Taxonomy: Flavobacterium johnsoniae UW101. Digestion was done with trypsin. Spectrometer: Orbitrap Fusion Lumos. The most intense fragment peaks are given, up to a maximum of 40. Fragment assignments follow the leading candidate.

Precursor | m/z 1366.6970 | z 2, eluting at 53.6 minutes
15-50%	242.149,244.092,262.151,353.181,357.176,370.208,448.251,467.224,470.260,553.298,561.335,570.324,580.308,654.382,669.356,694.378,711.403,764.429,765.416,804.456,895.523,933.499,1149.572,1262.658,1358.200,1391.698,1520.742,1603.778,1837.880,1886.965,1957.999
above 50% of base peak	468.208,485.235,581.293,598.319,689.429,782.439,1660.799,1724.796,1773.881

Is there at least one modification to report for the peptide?
Yes (oxidation on M11).

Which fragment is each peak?
  1660.799 y(15)-CH4SO
  468.208 b(4)-NH3
  689.429 y(6)
  1773.881 y(16)-CH4SO
  581.293 b(5)-NH3
  485.235 b(4)
  1724.796 y(15)
  782.439 b(7)
  598.319 b(5)
  1149.572 y(10)
  467.224 b(4)-H2O
  694.378 b(6)-NH3
  357.176 internal-LQD
  765.416 b(7)-NH3
  1837.880 y(16)
  1957.999 y(18)-CH4SO
  448.251 y(4)
  470.260 internal-LQDI
  242.149 b(2)
  353.181 b(3)-NH3
  1262.658 y(11)
  1886.965 y(17)-CH4SO
  580.308 b(5)-H2O
  1391.698 y(12)
  711.403 b(6)
  570.324 a(5)
  1520.742 y(13)
  804.456 y(7)
  895.523 b(8)
  370.208 b(3)
  933.499 y(8)
  1358.200 precursor-NH3++
  244.092 internal-QD
  764.429 b(7)-H2O
  561.335 y(5)
  1603.778 y(14)-CH4SO
  262.151 y(2)

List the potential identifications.
1. QLQDIIAILGM[Oxidation]EELSEEDKLSVSR [99%]

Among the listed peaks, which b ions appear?
b2, b3, b4, b5, b6, b7 and b8.

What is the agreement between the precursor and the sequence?
Using the theoretical m/z of 1366.7048, one obtains an error of -5.7 ppm.